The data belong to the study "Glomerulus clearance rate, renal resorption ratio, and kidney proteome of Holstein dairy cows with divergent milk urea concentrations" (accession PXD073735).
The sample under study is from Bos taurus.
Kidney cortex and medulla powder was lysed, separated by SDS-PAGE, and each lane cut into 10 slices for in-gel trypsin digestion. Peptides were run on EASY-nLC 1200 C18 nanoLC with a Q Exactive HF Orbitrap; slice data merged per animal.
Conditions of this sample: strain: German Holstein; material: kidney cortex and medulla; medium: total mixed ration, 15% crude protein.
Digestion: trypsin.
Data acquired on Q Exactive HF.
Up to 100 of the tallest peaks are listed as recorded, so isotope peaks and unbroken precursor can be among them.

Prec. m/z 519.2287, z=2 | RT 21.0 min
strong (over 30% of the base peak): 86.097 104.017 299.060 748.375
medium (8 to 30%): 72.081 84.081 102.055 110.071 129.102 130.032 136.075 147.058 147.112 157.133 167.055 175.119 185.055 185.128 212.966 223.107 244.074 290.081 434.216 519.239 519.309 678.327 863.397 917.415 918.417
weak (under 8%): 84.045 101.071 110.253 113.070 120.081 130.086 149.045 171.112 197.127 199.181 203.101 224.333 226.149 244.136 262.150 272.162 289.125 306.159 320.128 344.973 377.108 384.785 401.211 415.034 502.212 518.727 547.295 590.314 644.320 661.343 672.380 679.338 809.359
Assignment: C[+71.0371]DSNLQMR
Match probability: 0.99
Other contenders: none
Intensity explained: 28%
Backbone bonds with an ion: 7 of 7
Protein's organism: Bos taurus
Observed mass: 1036.443 Da
Order taken from the database: none
Explained peaks: y1 175.119, y2 306.159, y3 434.216, y4 547.295, y5 661.343, y6 748.375, y7 863.397, b2 290.081, b3 377.108, y5-NH3 644.320, a1 147.058, immonium Q-NH3 84.045, immonium L/I 86.097, immonium Q 101.071